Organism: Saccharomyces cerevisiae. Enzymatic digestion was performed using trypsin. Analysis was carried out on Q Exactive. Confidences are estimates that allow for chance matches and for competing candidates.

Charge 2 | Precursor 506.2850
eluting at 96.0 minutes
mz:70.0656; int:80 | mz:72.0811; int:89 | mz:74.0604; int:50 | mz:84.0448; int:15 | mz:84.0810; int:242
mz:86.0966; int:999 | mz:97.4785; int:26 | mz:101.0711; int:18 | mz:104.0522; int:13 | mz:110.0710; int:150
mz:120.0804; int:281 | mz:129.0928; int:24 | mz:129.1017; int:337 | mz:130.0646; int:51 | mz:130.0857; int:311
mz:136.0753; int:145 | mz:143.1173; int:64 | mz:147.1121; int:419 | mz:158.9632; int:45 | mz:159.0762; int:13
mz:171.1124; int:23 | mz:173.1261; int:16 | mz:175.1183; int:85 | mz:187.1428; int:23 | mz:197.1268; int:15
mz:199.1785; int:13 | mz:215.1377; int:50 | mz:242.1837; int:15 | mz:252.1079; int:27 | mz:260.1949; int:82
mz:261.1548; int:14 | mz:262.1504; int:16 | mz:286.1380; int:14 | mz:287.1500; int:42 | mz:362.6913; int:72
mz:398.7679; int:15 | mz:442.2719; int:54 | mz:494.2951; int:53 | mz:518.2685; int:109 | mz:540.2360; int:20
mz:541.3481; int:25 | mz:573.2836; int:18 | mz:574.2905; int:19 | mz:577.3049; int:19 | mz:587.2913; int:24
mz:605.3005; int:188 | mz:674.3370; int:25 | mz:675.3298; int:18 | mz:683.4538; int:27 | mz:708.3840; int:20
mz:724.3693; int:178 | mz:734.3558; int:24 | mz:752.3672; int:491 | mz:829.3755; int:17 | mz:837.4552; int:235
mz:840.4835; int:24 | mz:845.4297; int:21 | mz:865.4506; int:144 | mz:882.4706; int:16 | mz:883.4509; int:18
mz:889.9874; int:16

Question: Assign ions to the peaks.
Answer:
m/z 86.10: immonium L/I
m/z 752.37: b6
m/z 147.11: y1
m/z 129.10: y1-18
m/z 130.09: y1-17
m/z 120.08: immonium F
m/z 84.08: immonium K-17
m/z 837.46: a7
m/z 605.30: b5
m/z 724.37: a6
m/z 865.45: b7
m/z 518.27: b4
m/z 72.08: immonium V
m/z 260.19: y2
m/z 494.30: y4
m/z 287.15: b2-17
m/z 734.36: b6-18
m/z 587.29: b5-18
m/z 708.38: y6
m/z 577.30: a5
m/z 242.18: y2-18

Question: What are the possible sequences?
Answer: FRVDSFIK (almost certain, 99%)